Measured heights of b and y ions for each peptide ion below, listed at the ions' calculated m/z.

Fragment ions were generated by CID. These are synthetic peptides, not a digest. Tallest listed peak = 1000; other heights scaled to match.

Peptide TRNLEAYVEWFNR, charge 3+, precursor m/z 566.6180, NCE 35
```text
Ion at 175.119, int. 50 (y1)
Ion at 243.145, int. 10 (b4^2+)
Ion at 289.162, int. 260 (y2)
Ion at 307.666, int. 20 (b5^2+)
Ion at 311.658, int. 120 (y4^2+)
Ion at 343.185, int. 50 (b6^2+)
Ion at 376.180, int. 140 (y5^2+)
Ion at 424.717, int. 380 (b7^2+)
Ion at 425.714, int. 260 (y6^2+)
Ion at 436.230, int. 820 (y3)
Ion at 474.251, int. 750 (b8^2+)
Ion at 485.283, int. 30 (b4)
Ion at 507.246, int. 130 (y7^2+)
Ion at 538.772, int. 880 (b9^2+)
Ion at 542.764, int. 80 (y8^2+)
Ion at 614.326, int. 100 (b5)
Ion at 622.310, int. 1000 (y4)
Ion at 631.812, int. 770 (b10^2+)
Ion at 685.363, int. 190 (b6)
Ion at 705.346, int. 360 (b11^2+)
Ion at 720.849, int. 30 (y11^2+)
Ion at 751.352, int. 920 (y5)
Ion at 762.367, int. 290 (b12^2+)
Ion at 848.426, int. 390 (b7)
Ion at 850.421, int. 220 (y6)
Ion at 947.495, int. 200 (b8)
Ion at 1013.484, int. 20 (y7)
Ion at 1076.537, int. 130 (b9)
```

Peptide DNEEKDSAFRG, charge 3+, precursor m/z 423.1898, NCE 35
```text
Ion at 190.108, int. 41 (y3^2+)
Ion at 225.627, int. 82 (y4^2+)
Ion at 230.077, int. 192 (b2)
Ion at 232.140, int. 27 (y2)
Ion at 269.143, int. 110 (y5^2+)
Ion at 308.632, int. 27 (b5^2+)
Ion at 326.656, int. 55 (y6^2+)
Ion at 359.120, int. 82 (b3)
Ion at 366.146, int. 288 (b6^2+)
Ion at 379.209, int. 1000 (y3)
Ion at 390.704, int. 192 (y7^2+)
Ion at 409.662, int. 192 (b7^2+)
Ion at 445.180, int. 164 (b8^2+)
Ion at 450.246, int. 329 (y4)
Ion at 455.225, int. 397 (y8^2+)
Ion at 488.162, int. 41 (b4)
Ion at 518.715, int. 27 (b9^2+)
Ion at 519.746, int. 616 (y9^2+)
Ion at 537.278, int. 110 (y5)
Ion at 576.768, int. 82 (y10^2+)
Ion at 596.765, int. 55 (b10^2+)
Ion at 616.257, int. 27 (b5)
Ion at 652.305, int. 27 (y6)
Ion at 731.284, int. 55 (b6)
Ion at 818.316, int. 27 (b7)
```

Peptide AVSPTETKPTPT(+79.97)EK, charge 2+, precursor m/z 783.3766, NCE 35
```text
Ion at 258.145, int. 80 (b3)
Ion at 276.155, int. 80 (y2)
Ion at 355.198, int. 10 (b4)
Ion at 456.245, int. 250 (b5)
Ion at 457.169, int. 40 (y3)
Ion at 554.222, int. 110 (y4)
Ion at 555.295, int. 20 (b11^2+)
Ion at 585.288, int. 120 (b6)
Ion at 606.281, int. 970 (y10^2+)
Ion at 645.802, int. 220 (b12^2+)
Ion at 654.808, int. 80 (y11^2+)
Ion at 655.270, int. 1000 (y5)
Ion at 686.336, int. 130 (b7)
Ion at 698.324, int. 950 (y12^2+)
Ion at 747.858, int. 60 (y13^2+)
Ion at 752.323, int. 370 (y6)
Ion at 814.430, int. 130 (b8)
Ion at 880.418, int. 80 (y7)
Ion at 911.483, int. 20 (b9)
Ion at 981.465, int. 130 (y8)
Ion at 1012.531, int. 220 (b10)
Ion at 1109.584, int. 10 (b11)
Ion at 1110.508, int. 30 (y9)
Ion at 1211.556, int. 40 (y10)
Ion at 1290.598, int. 70 (b12)
Ion at 1308.608, int. 80 (y11)
Ion at 1395.640, int. 30 (y12)
Ion at 1419.640, int. 100 (b13)
```

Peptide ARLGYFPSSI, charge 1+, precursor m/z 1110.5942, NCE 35
```text
Ion at 403.219, int. 714 (y4)
Ion at 550.287, int. 571 (y5)
Ion at 561.314, int. 286 (b5)
Ion at 708.383, int. 1000 (b6)
Ion at 883.456, int. 143 (y8)
Ion at 892.468, int. 286 (b8)
Ion at 979.500, int. 1000 (b9)
```

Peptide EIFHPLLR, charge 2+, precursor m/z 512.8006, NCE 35
```text
Ion at 175.119, int. 60 (y1)
Ion at 243.134, int. 50 (b2)
Ion at 288.203, int. 40 (y2)
Ion at 318.203, int. 160 (y5^2+)
Ion at 369.203, int. 10 (b6^2+)
Ion at 390.202, int. 20 (b3)
Ion at 391.737, int. 380 (y6^2+)
Ion at 401.287, int. 30 (y3)
Ion at 425.745, int. 20 (b7^2+)
Ion at 448.279, int. 90 (y7^2+)
Ion at 498.340, int. 1000 (y4)
Ion at 527.261, int. 110 (b4)
Ion at 624.314, int. 10 (b5)
Ion at 635.399, int. 200 (y5)
Ion at 782.467, int. 200 (y6)
Ion at 850.482, int. 40 (b7)
```

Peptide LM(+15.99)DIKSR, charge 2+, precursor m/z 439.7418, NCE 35
```text
Ion at 175.119, int. 20 (y1)
Ion at 261.127, int. 410 (b2)
Ion at 262.151, int. 50 (y2)
Ion at 309.682, int. 10 (y5^2+)
Ion at 352.686, int. 10 (b6^2+)
Ion at 376.154, int. 30 (b3)
Ion at 383.200, int. 30 (y6^2+)
Ion at 390.246, int. 210 (y3)
Ion at 489.238, int. 180 (b4)
Ion at 503.330, int. 10 (y4)
Ion at 617.333, int. 40 (b5)
Ion at 618.357, int. 1000 (y5)
Ion at 765.392, int. 110 (y6)
```

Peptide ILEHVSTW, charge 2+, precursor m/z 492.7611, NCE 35
```text
Ion at 205.097, int. 780 (y1)
Ion at 227.175, int. 237 (b2)
Ion at 306.145, int. 441 (y2)
Ion at 356.218, int. 51 (b3)
Ion at 379.677, int. 17 (y6^2+)
Ion at 390.716, int. 51 (b7^2+)
Ion at 393.177, int. 119 (y3)
Ion at 436.219, int. 68 (y7^2+)
Ion at 592.345, int. 288 (b5)
Ion at 629.304, int. 85 (y5)
Ion at 679.377, int. 390 (b6)
Ion at 758.347, int. 525 (y6)
Ion at 780.425, int. 1000 (b7)
Ion at 871.431, int. 119 (y7)
```

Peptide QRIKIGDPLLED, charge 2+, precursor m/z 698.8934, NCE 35
```text
Ion at 285.167, int. 20 (b2)
Ion at 376.171, int. 50 (y3)
Ion at 398.251, int. 30 (b3)
Ion at 454.769, int. 50 (b8^2+)
Ion at 489.255, int. 20 (y4)
Ion at 511.311, int. 90 (b9^2+)
Ion at 526.346, int. 70 (b4)
Ion at 567.853, int. 240 (b10^2+)
Ion at 586.308, int. 930 (y5)
Ion at 632.375, int. 570 (b11^2+)
Ion at 634.864, int. 30 (y11^2+)
Ion at 639.430, int. 90 (b5)
Ion at 758.357, int. 30 (y7)
Ion at 811.478, int. 1000 (b7)
Ion at 871.441, int. 40 (y8)
Ion at 908.531, int. 20 (b8)
Ion at 999.536, int. 20 (y9)
Ion at 1021.615, int. 80 (b9)
Ion at 1112.620, int. 30 (y10)
Ion at 1134.699, int. 30 (b10)
```

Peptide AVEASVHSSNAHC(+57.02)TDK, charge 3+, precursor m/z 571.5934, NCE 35
```text
Ion at 171.113, int. 30 (b2)
Ion at 300.155, int. 20 (b3)
Ion at 510.214, int. 30 (y9^2+)
Ion at 628.278, int. 40 (y11^2+)
Ion at 660.277, int. 20 (y5)
Ion at 671.794, int. 150 (y12^2+)
Ion at 707.312, int. 260 (y13^2+)
Ion at 771.834, int. 1000 (y14^2+)
Ion at 783.834, int. 50 (b15^2+)
Ion at 821.368, int. 10 (y15^2+)
```

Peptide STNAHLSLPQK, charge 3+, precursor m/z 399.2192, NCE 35
```text
Ion at 189.087, int. 100 (b2)
Ion at 303.130, int. 20 (b3)
Ion at 343.216, int. 30 (y6^2+)
Ion at 372.224, int. 50 (y3)
Ion at 374.167, int. 10 (b4)
Ion at 411.745, int. 50 (y7^2+)
Ion at 447.264, int. 90 (y8^2+)
Ion at 485.308, int. 10 (y4)
Ion at 504.285, int. 1000 (y9^2+)
Ion at 511.226, int. 10 (b5)
Ion at 554.809, int. 70 (y10^2+)
Ion at 572.340, int. 30 (y5)
Ion at 685.424, int. 10 (y6)
```